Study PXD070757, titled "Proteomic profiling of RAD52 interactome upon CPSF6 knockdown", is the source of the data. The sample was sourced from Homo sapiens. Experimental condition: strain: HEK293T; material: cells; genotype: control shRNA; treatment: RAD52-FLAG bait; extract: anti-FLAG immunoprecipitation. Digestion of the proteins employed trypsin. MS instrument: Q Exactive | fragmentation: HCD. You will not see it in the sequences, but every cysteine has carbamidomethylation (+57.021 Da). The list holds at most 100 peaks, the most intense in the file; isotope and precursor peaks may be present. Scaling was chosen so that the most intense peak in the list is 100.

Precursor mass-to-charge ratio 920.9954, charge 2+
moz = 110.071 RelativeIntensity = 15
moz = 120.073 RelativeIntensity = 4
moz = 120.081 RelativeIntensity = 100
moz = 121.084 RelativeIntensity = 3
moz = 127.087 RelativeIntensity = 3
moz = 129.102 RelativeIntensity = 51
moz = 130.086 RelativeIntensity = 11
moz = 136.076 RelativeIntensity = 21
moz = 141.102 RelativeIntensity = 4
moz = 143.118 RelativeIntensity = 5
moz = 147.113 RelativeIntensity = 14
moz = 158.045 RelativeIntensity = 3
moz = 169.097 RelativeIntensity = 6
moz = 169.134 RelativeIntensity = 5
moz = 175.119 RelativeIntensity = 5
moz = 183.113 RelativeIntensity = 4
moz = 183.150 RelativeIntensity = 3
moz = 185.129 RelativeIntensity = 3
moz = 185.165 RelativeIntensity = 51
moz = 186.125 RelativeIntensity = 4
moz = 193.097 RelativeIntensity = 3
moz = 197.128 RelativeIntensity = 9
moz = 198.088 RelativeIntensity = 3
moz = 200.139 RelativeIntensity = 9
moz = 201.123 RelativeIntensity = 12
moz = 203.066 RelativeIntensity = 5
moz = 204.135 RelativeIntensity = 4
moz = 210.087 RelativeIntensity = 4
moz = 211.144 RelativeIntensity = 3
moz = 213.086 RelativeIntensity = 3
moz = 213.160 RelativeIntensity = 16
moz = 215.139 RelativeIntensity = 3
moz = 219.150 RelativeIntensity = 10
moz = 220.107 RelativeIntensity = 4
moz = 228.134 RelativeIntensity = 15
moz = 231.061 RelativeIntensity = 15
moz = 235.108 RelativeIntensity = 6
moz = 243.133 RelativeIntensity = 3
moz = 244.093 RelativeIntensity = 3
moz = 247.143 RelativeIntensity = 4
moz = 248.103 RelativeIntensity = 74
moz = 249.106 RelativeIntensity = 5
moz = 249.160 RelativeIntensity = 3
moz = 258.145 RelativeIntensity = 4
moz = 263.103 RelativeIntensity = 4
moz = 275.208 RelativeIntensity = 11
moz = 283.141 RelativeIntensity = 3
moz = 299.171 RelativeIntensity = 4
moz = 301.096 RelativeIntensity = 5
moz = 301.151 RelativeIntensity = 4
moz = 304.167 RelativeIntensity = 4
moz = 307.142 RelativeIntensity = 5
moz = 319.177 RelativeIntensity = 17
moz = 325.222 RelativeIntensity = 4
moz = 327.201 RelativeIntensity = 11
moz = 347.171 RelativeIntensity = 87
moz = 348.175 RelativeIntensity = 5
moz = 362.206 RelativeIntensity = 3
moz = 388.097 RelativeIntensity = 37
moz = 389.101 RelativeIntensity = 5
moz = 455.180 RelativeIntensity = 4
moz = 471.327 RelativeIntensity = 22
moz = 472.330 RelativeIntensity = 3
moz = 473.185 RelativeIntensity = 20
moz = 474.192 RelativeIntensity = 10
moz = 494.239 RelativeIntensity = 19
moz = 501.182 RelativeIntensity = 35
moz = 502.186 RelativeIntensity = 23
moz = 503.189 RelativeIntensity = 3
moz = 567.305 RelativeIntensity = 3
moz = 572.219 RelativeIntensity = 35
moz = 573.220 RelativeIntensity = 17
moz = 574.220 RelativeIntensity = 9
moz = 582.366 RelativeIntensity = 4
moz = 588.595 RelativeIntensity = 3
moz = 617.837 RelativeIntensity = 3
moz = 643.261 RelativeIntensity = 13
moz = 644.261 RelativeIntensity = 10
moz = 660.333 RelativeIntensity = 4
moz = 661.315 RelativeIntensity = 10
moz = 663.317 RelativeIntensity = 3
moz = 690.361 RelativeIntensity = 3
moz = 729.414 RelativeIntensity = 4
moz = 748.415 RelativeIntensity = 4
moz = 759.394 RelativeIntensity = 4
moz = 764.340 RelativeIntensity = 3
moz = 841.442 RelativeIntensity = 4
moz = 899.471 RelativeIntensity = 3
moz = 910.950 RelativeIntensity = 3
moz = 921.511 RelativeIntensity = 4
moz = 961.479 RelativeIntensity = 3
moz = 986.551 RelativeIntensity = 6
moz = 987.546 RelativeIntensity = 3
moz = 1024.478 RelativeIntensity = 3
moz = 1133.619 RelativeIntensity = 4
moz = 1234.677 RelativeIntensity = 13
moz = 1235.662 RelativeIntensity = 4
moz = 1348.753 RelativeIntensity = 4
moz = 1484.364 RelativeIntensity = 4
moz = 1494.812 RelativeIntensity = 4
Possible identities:
1. [Carbamyl]-GFVFITFKEEEPVKK [85%]
Modified residues: carbamylation on the N-terminus
Elemental formula: C88H133N19O24
Calculated mass: 1839.9771 Da
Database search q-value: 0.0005
Protein match: Heterogeneous nuclear ribonucleoprotein A/B (HNRNPAB, Q99729)
Species: Homo sapiens
Residues whose order the peaks leave open: G1-F2, K8-E9, P12-V13
Peak labels:
120.081,immonium F
121.084,immonium F iso1
129.102,y1-H2O
130.086,y1-NH3
147.113,y1
220.107,a2
248.103,b2
249.106,b2 iso1
275.208,y2
319.177,a3
325.222,PVK internal
347.171,b3
348.175,b3 iso1
362.206,FIT internal
471.327,y4
472.330,y4 iso1
494.239,b4
582.366,y5-H2O
617.837,y10^2+
690.361,b6-H2O
729.414,y6
986.551,y8
987.546,y8 iso1
1133.619,y9
1234.677,y10
1494.812,y12